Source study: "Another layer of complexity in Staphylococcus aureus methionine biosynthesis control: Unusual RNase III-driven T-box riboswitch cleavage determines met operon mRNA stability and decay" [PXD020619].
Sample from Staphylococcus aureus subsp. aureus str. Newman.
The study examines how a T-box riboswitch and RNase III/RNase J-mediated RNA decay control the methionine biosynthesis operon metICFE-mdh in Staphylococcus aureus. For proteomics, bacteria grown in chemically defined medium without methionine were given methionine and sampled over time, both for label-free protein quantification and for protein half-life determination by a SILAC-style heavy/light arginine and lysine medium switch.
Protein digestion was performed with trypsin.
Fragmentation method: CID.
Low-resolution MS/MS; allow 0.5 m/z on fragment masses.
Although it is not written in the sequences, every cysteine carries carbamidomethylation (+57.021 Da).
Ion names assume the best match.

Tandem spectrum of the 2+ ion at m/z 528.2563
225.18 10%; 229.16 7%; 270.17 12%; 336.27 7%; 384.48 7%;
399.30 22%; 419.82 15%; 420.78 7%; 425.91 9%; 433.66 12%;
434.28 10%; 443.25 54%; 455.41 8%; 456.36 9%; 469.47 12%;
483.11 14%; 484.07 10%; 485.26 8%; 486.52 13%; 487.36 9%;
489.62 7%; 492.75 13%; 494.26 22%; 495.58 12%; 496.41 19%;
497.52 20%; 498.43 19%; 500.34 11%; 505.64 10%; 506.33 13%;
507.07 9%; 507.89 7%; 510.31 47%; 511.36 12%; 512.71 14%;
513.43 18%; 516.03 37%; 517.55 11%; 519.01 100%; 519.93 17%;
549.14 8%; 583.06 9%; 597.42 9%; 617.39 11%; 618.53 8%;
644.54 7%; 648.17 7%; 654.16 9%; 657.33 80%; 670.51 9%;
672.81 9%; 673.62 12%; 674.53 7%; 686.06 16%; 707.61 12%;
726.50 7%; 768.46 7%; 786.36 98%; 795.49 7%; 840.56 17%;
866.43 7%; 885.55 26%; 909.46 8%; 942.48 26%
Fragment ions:
m/z 494.26: y4+
m/z 657.33: y5+
m/z 786.36: y6+
m/z 885.55: y7+
m/z 443.25: y7++
m/z 942.48: y8+
m/z 270.17: b3+
m/z 399.30: b4+
m/z 909.46: b8+
m/z 768.46: y6-H2O+
m/z 519.01: precursor-H2O++
Top hit: LGVEYEM[+15.9949]AK
Certainty: almost certain
Formula: C46H74N10O16S | Theoretical neutral mass: 1054.5005 Da | Precursor mass error: -2.3 ppm | Share of listed intensity explained: 42% | Bonds covered: 6 of 8 | Organism: Staphylococcus aureus | Measured neutral mass: 1054.498 Da | Order not shown by the fragments: E6-A8